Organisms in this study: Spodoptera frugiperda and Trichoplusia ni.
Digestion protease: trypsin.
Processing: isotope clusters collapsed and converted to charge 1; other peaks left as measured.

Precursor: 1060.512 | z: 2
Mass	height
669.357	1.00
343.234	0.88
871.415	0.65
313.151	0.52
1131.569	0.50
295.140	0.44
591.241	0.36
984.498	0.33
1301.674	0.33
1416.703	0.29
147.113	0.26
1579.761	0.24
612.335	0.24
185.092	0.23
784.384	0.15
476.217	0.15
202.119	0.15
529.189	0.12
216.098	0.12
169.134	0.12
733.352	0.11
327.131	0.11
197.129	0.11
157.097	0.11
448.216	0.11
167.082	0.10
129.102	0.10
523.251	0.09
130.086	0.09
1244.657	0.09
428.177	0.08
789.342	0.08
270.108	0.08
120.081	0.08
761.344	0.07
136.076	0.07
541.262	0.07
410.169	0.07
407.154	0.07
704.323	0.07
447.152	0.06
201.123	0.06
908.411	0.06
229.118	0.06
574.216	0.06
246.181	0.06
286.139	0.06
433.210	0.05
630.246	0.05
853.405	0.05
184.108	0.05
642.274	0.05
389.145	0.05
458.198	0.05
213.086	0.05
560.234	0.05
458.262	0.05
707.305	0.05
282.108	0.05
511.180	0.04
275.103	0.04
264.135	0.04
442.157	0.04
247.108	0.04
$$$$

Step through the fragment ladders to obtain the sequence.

A neutral mass of 2119.009 Da follows from the precursor at m/z 1060.512 with charge 2+.

y series, reading in from the C-terminus, initial value water plus a proton (19.018):
y1 147.113: +128.095 = K
y2 246.181: +99.068 = V
y3 343.234: +97.053 = P
y4 458.262: +115.028 = D
y6 612.335: +154.073 = a gap that may be G + P (this step gives no order)
y7 669.357: +57.022 = G
y8 784.384: +115.027 = perhaps D
y9 871.415: +87.031 = S
y10 984.498: +113.083 = L/I
y11 1131.569: +147.071 = F
y12 1244.657: +113.088 = L/I
y13 1301.674: +57.017 = G
y14 1416.703: +115.029 = D
y15 1579.761: +163.058 = Y
Step from the last y ion to MH+: 540.26 = a gap, not read here

b series, N-terminal end first, starting from the mass of a proton (1.007):
b2 229.118: +228.111 = a gap that may be D + L/I, or E + V, or M + P (this step gives no order)
b? 541.262: +312.144 = a gap, not read here
b? 704.323: +163.061 = Y

Result: [228.111 Da][312.144 Da]YDGLFLS[115.027 Da]G[154.073 Da]DPVK, incomplete where a mass is shown. Mass does not tell L from I, so L stands for either.

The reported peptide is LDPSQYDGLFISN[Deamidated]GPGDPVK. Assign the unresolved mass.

- LD: calculated 228.111, observed 228.111
- PSQ: calculated 312.143, observed 312.144
- N[Deamidated]: calculated 115.027, observed 115.027
- PG: calculated 154.074, observed 154.073
The peptide's calculated mass is 2119.011 Da.

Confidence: confident
Matched peaks: 120.081 immonium F, 129.102 y1-18, 130.086 y1-17, 136.076 immonium Y, 147.113 y1, 157.097 PS-28 internal, 167.082 PS-18 internal, 169.134 PV-28 internal, 185.092 PS internal, 197.129 PV internal, 201.123 a2, 213.086 DP internal, 216.098 SQ internal, 229.118 b2, 246.181 y2, 270.108 N[Deamidated]GP internal, 286.139 DGL internal, 295.140 PSQ-18 internal, 313.151 PSQ internal, 327.131 N[Deamidated]GPG internal, 343.234 y3, 407.154 QYD internal, 428.177 DPSQ internal, 433.210 DGLF internal, 458.262 y4, 476.217 PSQY internal, 523.251 b5-18, 541.262 b5, 591.241 PSQYD internal, 612.335 y6, 669.357 y7, 704.323 b6, 784.384 y8, 853.405 y9-18, 871.415 y9, 984.498 y10, 1131.569 y11, 1244.657 y12, 1301.674 y13, 1416.703 y14, 1579.761 y15